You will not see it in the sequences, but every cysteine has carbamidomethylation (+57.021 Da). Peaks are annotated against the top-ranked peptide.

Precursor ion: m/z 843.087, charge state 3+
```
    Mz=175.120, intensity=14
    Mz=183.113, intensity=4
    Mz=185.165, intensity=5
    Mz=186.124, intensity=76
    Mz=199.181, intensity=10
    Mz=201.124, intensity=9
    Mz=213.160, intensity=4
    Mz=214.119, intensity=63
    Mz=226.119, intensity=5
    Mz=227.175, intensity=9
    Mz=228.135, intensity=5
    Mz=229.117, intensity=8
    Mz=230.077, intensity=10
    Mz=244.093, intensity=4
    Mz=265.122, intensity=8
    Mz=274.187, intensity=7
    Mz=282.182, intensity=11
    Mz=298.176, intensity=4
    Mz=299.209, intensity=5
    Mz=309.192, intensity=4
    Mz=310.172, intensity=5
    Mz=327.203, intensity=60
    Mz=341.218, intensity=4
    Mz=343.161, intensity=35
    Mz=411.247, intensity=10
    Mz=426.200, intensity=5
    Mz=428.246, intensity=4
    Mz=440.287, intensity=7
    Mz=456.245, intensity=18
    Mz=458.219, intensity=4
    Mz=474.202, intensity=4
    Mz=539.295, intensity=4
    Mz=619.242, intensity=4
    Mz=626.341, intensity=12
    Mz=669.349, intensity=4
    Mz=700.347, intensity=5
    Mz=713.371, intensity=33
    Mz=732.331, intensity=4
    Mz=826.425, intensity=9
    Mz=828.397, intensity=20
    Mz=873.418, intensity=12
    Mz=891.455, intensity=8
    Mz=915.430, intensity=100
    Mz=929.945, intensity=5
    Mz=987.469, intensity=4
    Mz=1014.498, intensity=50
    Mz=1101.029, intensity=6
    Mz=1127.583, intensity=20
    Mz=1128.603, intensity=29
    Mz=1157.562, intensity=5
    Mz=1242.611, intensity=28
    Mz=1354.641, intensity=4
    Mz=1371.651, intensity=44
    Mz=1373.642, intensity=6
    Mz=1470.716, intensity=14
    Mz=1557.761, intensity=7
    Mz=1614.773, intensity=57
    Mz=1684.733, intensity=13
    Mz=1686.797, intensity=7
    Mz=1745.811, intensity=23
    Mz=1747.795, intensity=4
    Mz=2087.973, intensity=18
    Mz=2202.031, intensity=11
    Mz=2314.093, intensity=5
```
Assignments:
175.120 → y_1 +R
274.187 → y_2 +V
411.247 → y_3 +H
626.341 → y_5 +SQ
713.371 → y_6 +S
828.397 → y_7 +D
915.430 → y_8 +S
458.219 → y_8++
1014.498 → y_9 +V
1127.583 → y_10 +L
1242.611 → y_11 +D
1371.651 → y_12 +E
1470.716 → y_13 +V
1557.761 → y_14 +S
1614.773 → y_15 +G
1745.811 → y_16 +M
873.418 → y_16++
929.945 → y_17++ +I
987.469 → y_18++ +D
2087.973 → y_19 +N
1101.029 → y_20++ +L
1157.562 → y_21++ +L
214.119 → b_2 +NV
327.203 → b_3 +L
440.287 → b_4 +L
1354.641 → y_12-NH3
309.192 → b_3-H2O
186.124 → a_2
299.209 → a_3
185.165 → internal-VL-CO
199.181 → internal-LL-CO
201.124 → internal-DI-CO
213.160 → internal-VL
227.175 → internal-LL
228.135 → internal-LN
229.117 → internal-DI
230.077 → internal-ND
341.218 → internal-LLN
343.161 → internal-LND
456.245 → internal-LLND
474.202 → internal-NDIM
Sequence: NVLLNDIMGSVEDLVSDSSQHVR [99%]
Mods: none; Elemental formula: C105H175N31O39S; Calculated mass: 2526.2384 Da; Matched intensity: 84%; Protein: Protein phosphatase PP2A regulatory subunit A (SMACR_01919, A0A8S8ZHQ9); Location: 319-341; Species: Sordaria macrospora

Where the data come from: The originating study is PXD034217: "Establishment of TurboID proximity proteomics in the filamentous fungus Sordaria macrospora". The specimen is from Sordaria macrospora. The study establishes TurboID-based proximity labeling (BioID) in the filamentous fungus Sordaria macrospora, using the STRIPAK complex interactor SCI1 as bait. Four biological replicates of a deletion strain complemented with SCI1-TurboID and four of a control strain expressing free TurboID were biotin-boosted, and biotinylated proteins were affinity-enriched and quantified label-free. Conditions of this sample: material: mycelium; medium: Sordaria Westergaard's medium with 50 nM biotin and 40 mg/L arginine; time: 4 days growth; treatment: biotin boost 10 µM, 30 min; extract: biotin affinity purification (Strep-Tactin). Proteolytic enzyme: trypsin. Mass spectrometer: Q Exactive HF. Where isotope peaks gave a fragment's charge, it was converted to its singly charged m/z.